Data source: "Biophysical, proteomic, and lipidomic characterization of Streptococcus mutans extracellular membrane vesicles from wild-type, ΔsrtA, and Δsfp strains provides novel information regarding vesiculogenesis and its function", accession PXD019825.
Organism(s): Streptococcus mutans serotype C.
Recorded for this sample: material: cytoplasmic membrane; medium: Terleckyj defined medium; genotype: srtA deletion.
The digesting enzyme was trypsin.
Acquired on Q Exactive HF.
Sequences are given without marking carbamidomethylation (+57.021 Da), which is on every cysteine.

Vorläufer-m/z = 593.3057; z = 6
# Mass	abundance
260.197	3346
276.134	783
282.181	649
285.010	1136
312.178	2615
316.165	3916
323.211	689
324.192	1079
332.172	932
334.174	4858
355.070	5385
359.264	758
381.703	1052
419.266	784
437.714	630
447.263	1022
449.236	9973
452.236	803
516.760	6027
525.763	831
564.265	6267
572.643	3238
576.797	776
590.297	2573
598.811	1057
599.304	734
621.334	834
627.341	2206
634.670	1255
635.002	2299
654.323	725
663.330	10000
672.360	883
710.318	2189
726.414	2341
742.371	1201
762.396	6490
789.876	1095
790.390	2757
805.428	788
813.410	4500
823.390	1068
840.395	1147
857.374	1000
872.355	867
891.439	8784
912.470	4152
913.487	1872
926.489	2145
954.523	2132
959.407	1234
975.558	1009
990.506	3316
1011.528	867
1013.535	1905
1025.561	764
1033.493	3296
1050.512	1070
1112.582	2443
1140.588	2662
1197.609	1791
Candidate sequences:
  QVILTDHNEFQQSIADIREVEVVEVVDHHR	0.90
Calculated mass: 3553.7914 Da
Intensity explained: 54%
Bond coverage: 12 of 29
Protein: Probable manganese-dependent inorganic pyrophosphatase (ppaC, O68579)
Species: Streptococcus mutans
Observed mass: 3553.791 Da
Peak labels: y5 at 663.330, y3 at 449.236, y7 at 891.439, y6 at 762.396, y4 at 564.265, b9-H2O^2 at 516.760, y8 at 990.506, b9-NH3 at 1033.493, y14^3 at 572.643, y2 at 312.178, precursor-H2O^6 at 590.297, y16^3 iso1 at 635.002, b10 at 1197.609, y16^3 at 634.670, b3-NH3 at 324.192, b9 at 1050.512, y6^2 at 381.703, y5^2 at 332.172, y17^3 at 672.360, b9^2 at 525.763, b8-H2O^2 at 452.236, internal FQ at 276.134, b10^2 at 599.304, b11-H2O^2 at 654.323, b3-H2O at 323.211, y7-NH3^2 at 437.714